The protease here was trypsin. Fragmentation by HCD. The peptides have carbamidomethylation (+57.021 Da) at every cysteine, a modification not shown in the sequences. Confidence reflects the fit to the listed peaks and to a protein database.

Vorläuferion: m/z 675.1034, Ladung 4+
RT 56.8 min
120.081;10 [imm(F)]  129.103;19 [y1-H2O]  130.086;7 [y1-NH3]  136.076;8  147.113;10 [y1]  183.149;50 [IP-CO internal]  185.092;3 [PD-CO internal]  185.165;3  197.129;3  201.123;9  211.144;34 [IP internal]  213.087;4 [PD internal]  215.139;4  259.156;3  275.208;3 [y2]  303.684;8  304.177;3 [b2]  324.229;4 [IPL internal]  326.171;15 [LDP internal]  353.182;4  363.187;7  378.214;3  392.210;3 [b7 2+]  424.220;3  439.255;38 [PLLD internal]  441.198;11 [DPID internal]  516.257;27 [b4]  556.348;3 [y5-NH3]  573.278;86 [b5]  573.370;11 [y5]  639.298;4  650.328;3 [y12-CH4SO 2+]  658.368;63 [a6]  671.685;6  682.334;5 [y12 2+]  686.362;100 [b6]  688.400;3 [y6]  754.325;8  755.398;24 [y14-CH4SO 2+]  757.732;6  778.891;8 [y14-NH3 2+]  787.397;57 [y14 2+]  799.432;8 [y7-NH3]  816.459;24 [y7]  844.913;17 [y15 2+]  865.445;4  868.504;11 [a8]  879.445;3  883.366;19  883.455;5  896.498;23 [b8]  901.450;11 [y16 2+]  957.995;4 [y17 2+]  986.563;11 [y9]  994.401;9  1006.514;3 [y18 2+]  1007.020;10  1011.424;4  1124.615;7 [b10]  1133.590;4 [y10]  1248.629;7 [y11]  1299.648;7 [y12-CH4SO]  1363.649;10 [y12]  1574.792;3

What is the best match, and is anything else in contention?
RFPDGIPLLDPIDDM(+15.99)GIQDQGLKK (very strong)

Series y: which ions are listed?
y1, y2, y5, y6, y7, y9, y10, y11, y12, y14, y15, y16, y17 and y18.

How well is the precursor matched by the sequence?
With a calculated m/z of 675.1034, the error comes to +0.1 ppm.

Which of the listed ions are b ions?
b2, b4, b5, b6, b7, b8 and b10.